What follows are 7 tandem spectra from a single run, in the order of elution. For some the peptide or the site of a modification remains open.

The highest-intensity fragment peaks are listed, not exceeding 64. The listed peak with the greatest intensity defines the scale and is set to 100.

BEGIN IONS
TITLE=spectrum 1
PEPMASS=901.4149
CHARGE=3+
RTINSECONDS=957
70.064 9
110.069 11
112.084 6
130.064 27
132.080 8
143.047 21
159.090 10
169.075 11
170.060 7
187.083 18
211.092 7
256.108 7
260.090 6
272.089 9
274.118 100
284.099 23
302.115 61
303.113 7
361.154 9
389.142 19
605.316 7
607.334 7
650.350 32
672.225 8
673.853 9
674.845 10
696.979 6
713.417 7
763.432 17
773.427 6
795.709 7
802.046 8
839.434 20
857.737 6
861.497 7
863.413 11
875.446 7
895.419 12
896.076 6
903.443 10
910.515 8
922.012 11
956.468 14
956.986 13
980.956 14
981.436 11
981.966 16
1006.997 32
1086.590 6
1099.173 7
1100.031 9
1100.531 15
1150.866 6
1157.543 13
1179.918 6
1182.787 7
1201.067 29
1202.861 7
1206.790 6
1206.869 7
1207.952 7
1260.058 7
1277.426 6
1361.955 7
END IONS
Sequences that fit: {"DWSDGETYTCVVGHEALPHTVTER": 0.90}
Share of listed intensity explained: 49%
Bond coverage: 8 of 23
Order taken from the database: D1-W2, G5-E6, Y8-V12, G13-L17, P18-H19, T20-R24
Explained peaks: 70.064 -> immonium P | 110.069 -> immonium H | 159.090 -> immonium W | 260.090 -> int. SDG | 274.118 -> a2 | 284.099 -> b2-H2O | 302.115 -> b2 | 361.154 -> a3 | 389.142 -> b3 | 605.316 -> y5 | 672.225 -> b6-H2O | 673.853 -> y12^2 | 839.434 -> y7 | 895.419 -> parent-H2O^3 | 956.468 -> y17^2 | 1006.997 -> y18^2 | 1100.031 -> y20^2 | 1100.531 -> y20^2 isotope | 1157.543 -> y21^2 | 1201.067 -> y22^2

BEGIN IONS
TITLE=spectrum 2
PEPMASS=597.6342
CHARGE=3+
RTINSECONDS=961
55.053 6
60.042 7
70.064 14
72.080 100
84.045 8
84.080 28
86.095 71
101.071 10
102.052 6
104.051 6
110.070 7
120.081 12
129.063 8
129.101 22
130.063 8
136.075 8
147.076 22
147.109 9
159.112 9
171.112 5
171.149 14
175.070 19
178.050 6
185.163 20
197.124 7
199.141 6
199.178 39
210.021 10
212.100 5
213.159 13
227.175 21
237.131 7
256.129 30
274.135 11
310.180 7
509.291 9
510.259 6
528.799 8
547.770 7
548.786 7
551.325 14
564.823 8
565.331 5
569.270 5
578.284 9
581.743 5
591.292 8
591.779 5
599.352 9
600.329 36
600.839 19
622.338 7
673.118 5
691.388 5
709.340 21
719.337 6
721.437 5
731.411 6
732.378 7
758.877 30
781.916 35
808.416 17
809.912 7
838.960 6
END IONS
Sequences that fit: {"SSVVDDMVHSNPVLYK at M+1": 0.55}
Explained peaks: 70.064 -> immonium P | 72.080 -> immonium V | 84.080 -> immonium K-NH3 | 86.095 -> immonium L/I | 104.051 -> immonium M | 110.070 -> immonium H | 129.101 -> y1-H2O | 136.075 -> immonium Y | 147.076 -> a2 | 175.070 -> b2 | 185.163 -> int. VL-CO | 213.159 -> int. VL | 256.129 -> b3-H2O | 274.135 -> b3 | 310.180 -> y2 | 528.799 -> y9^2 | 591.292 -> parent-H2O^3 | 709.340 -> y12^2 | 758.877 -> y13^2 | 808.416 -> y14^2

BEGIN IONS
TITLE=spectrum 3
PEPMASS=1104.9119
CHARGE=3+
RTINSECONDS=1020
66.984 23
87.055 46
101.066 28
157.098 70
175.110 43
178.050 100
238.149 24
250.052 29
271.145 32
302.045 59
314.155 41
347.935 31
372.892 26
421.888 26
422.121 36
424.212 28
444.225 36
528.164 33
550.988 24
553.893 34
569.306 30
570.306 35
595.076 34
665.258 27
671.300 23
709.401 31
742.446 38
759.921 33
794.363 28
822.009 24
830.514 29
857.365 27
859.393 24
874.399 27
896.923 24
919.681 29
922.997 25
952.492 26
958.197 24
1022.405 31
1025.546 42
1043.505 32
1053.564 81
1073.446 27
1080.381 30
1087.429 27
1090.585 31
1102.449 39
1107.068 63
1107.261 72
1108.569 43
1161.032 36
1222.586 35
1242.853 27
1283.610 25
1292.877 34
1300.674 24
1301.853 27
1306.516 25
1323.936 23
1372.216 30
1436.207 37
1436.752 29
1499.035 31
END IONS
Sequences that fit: none found

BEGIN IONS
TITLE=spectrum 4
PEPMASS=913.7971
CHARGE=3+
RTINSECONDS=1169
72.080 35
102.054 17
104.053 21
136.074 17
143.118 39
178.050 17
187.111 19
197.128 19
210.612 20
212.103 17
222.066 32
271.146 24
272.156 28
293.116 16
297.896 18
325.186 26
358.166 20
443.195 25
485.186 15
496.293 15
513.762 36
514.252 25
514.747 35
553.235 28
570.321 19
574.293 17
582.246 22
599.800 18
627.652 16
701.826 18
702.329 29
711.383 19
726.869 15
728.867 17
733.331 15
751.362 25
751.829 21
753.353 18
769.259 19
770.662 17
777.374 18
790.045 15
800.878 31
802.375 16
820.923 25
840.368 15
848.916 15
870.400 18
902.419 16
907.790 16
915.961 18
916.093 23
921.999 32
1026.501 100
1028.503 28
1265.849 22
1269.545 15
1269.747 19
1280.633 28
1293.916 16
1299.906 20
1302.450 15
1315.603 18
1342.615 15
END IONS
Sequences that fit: none found

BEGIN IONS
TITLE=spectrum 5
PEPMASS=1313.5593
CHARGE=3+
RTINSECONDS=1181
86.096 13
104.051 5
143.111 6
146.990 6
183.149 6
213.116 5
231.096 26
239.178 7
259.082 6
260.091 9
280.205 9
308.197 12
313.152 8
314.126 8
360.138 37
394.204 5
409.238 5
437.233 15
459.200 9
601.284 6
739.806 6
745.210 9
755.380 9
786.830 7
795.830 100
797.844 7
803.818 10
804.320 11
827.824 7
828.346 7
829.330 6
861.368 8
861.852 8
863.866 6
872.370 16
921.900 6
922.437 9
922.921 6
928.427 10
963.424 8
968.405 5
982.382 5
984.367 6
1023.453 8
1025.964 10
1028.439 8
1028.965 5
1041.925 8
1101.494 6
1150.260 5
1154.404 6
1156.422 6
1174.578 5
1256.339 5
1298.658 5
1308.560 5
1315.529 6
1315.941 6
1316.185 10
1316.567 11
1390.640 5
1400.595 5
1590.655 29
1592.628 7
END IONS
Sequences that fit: {"LGLGIDEDDPTADDSSAAVTEEM[Oxidation]PPLEGDDDTSRMEE": 0.60}
Explained peaks: 86.096 -> immonium L/I | 104.051 -> immonium M | 308.197 -> int. PPL | 360.138 -> int. TEE | 786.830 -> y14-H2O^2 | 795.830 -> y14^2 | 928.427 -> b9 | 982.382 -> y8 | 1154.404 -> y10 | 1590.655 -> y14

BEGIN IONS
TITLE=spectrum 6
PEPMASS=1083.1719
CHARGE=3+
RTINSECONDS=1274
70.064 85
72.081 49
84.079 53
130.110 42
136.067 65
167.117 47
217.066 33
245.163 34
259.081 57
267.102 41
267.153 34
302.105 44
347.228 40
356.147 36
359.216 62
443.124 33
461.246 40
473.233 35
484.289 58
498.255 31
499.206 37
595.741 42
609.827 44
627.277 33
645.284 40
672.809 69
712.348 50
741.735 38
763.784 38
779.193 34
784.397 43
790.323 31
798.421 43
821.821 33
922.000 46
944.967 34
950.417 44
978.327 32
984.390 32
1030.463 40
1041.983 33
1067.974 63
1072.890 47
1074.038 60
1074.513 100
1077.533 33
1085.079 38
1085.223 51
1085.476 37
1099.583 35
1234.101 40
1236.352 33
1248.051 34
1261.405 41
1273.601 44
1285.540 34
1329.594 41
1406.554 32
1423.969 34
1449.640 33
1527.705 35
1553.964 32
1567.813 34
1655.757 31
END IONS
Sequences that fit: {"MGEDMHTIGFGIYEVPEELTGQTN[Deamidated]IHLSK": 0.30, "MGEDMHTIGFGIYEVPEELTGQ[Deamidated]TNIHLSK": 0.25}
Too few site-determining ions to place the modification firmly.
Explained peaks (best match): 70.064 -> immonium P | 72.081 -> immonium V | 84.079 -> immonium K-NH3 | 347.228 -> y3 | 484.289 -> y4 | 645.284 -> b12^2 | 784.397 -> y14^2 | 1099.583 -> y10 | 1567.813 -> y14

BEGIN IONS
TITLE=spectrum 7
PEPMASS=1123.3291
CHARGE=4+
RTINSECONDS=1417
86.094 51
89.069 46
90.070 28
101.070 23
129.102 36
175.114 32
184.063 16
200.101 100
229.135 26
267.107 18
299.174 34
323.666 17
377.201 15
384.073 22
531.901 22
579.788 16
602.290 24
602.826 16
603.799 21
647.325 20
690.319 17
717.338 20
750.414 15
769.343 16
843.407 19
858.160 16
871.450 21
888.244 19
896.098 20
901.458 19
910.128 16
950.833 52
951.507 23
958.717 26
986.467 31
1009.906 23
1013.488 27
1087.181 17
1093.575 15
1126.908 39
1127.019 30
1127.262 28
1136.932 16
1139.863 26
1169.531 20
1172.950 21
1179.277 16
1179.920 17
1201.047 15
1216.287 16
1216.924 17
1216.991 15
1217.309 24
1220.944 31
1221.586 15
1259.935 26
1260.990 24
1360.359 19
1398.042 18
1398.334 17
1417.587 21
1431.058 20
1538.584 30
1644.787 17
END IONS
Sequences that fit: unknown

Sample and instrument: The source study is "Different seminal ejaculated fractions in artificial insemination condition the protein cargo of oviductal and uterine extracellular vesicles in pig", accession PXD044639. The sample analysed here came from Sus scrofa domesticus. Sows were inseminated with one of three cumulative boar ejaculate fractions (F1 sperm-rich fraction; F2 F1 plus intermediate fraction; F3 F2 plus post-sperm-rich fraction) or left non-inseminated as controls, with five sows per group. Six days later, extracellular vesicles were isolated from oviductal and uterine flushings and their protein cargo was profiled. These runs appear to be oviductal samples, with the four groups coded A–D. Recorded for this sample: strain: Large White x Landrace crossbred sows; time: day 6 after onset of estrus or insemination; method: Agilent 6550 Q-TOF, reversed-phase C18, positive ESI, auto MS/MS. Digestion of the proteins employed trypsin. Which fragmentation method? CID.